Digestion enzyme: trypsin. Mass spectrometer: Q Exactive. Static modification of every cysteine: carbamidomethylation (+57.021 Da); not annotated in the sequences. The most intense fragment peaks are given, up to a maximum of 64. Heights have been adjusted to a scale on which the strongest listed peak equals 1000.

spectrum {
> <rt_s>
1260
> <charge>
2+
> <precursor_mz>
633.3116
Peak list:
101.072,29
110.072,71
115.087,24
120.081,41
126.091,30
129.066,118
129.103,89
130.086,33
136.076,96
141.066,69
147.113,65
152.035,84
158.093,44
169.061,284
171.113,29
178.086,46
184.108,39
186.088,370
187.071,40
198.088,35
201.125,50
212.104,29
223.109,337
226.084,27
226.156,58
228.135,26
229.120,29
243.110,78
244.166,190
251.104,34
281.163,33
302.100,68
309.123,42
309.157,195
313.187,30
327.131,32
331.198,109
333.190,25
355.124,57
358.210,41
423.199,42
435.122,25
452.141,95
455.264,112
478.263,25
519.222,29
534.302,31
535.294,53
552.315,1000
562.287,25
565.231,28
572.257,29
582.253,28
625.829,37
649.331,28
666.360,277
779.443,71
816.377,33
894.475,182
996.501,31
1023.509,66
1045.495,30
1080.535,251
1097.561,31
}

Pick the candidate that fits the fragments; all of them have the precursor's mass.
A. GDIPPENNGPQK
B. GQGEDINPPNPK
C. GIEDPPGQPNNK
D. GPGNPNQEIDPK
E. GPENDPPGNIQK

Candidate B, GQGEDINPPNPK. Tally of matched b and y ions: 1 for A, 12 for B, 2 for C, 4 for D and 1 for E.

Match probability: 99%
Fragment matches:
ion	m/z
y5	552.315
b2	186.088
b2-NH3	169.061
y6	666.360
y10	1080.535
internal NPP	309.157
y2	244.166
y8	894.475
y4	455.264
y1-H2O	129.103
b3	243.110
y7	779.443
internal GED	302.100
y9	1023.509
y1	147.113
y2-H2O	226.156
b4-NH3	355.124
y5-NH3	535.294
internal DI-CO	201.125
a2	158.093
internal NPPN	423.199
y3	358.210
internal GE	187.071
internal NP-CO	184.108
y1-NH3	130.086
internal NP	212.104
imm(Q)	101.072
internal DI	229.120
b6-H2O	582.253
y6-NH3	649.331
b3-NH3	226.084
internal IN	228.135